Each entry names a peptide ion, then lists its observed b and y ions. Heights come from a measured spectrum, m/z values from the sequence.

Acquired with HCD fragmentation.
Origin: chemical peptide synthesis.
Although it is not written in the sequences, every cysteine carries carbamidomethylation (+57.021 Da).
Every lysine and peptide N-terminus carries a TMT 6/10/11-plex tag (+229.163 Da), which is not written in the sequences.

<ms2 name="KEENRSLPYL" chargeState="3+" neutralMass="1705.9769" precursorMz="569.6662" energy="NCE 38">
<Mz>392.218 658.390 295.165 423.260 558.332 788.448 358.739 601.848 132.102 480.282 294.218 706.917 862.478 505.302 991.521 1120.563</Mz>
<intensity>100.0 80.0 46.7 46.7 46.7 46.7 40.0 40.0 33.3 26.7 20.0 20.0 20.0 13.3 13.3 13.3</intensity>
<ann>"y3" "b7++" "y2" "b3++" "b5++" "b9++" "b2++" "b6++" "y1" "b4++" "b1++" "b8++" "y7" "y4" "y8" "y9"</ann>
</ms2>

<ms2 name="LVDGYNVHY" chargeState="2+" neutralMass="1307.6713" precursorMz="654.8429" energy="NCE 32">
<Mz>891.477 319.140 990.546 557.350 777.434 614.371 564.306 343.254 442.323 418.208 752.336 532.251 867.363 966.432</Mz>
<intensity>100.0 72.0 61.0 31.0 28.0 23.0 16.0 10.0 9.0 4.0 4.0 2.0 1.0 1.0</intensity>
<ann>"b6" "y2" "b7" "b3" "b5" "b4" "b8++" "b1" "b2" "y3" "y6" "y4" "y7" "y8"</ann>
</ms2>

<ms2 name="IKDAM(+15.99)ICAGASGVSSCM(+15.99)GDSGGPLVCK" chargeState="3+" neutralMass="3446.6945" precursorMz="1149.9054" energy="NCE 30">
<Mz>536.306 1046.587 845.512 874.976 408.273 959.555 1218.635 635.375 902.533 753.415 825.441 376.276 815.539 796.931 918.492 717.896 689.385 653.867 1161.614 1201.565 1146.696 1365.670 1377.763 1505.822 1699.765 423.259 1042.023 850.386 517.309 573.852 763.354 962.008 1302.102 1306.726 1434.785 1612.733 806.870 928.431 971.947 1115.541 1273.592 1592.854 1748.944 343.254 683.339 1035.976 1245.081 1525.701 700.512 748.459 443.792 1407.171 1456.705 1649.875 350.760 1835.976</Mz>
<intensity>100.0 57.0 49.0 49.0 44.0 44.0 39.0 37.0 36.0 34.0 34.0 28.0 22.0 21.0 21.0 19.0 16.0 14.0 14.0 12.0 11.0 10.0 10.0 10.0 10.0 9.0 9.0 8.0 7.0 7.0 7.0 7.0 7.0 7.0 7.0 7.0 6.0 6.0 6.0 6.0 6.0 6.0 6.0 5.0 5.0 5.0 5.0 5.0 4.0 4.0 3.0 3.0 3.0 3.0 2.0 2.0</intensity>
<ann>"y2" "y8" "y5" "b13++" "b3++" "y7" "y10" "y3" "y6" "b10++" "b12++" "y1" "b3" "b11++" "b14++" "b9++" "b8++" "b7++" "y9" "b19++" "b6" "y11" "b8" "b10" "y14" "y5++" "b16++" "y14++" "b5++" "b6++" "y12++" "b15++" "b22++" "b7" "b9" "y13" "y13++" "y16++" "y17++" "b17++" "b21++" "b11" "b13" "b1" "y11++" "y19++" "b20++" "y12" "b2" "y4" "b4++" "b24++" "b25++" "b12" "b2++" "b14"</ann>
</ms2>